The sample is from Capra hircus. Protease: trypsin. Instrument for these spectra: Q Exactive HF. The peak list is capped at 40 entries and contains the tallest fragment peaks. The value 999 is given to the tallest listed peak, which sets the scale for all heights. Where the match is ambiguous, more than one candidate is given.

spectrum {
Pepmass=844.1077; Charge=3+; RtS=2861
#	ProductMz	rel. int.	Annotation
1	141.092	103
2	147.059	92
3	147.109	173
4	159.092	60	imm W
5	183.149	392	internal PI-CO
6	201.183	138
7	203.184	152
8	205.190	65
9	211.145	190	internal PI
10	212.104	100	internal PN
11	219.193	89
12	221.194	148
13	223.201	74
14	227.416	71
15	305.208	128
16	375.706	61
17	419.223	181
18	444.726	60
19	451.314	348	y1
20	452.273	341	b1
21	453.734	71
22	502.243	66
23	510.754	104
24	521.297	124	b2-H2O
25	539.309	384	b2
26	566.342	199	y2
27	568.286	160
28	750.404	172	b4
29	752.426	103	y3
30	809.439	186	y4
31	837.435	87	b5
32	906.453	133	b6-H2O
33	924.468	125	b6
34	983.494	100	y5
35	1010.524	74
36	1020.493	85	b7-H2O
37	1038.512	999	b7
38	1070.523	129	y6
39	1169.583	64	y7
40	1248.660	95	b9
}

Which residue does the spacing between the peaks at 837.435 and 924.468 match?
With a residue mass of 87.032, serine (S) matches the gap of 87.033.

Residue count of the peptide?
Its length is 17 residues.

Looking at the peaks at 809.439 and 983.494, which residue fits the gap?
Observed difference: 174.055. Matching residue: cysteine (C) with propionamide. Residue mass: 174.046.

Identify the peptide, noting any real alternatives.
(+304.21)-FSPNSSNPIIVSC(+71.04)GWDK(+304.21)
Posterior probability: 0.90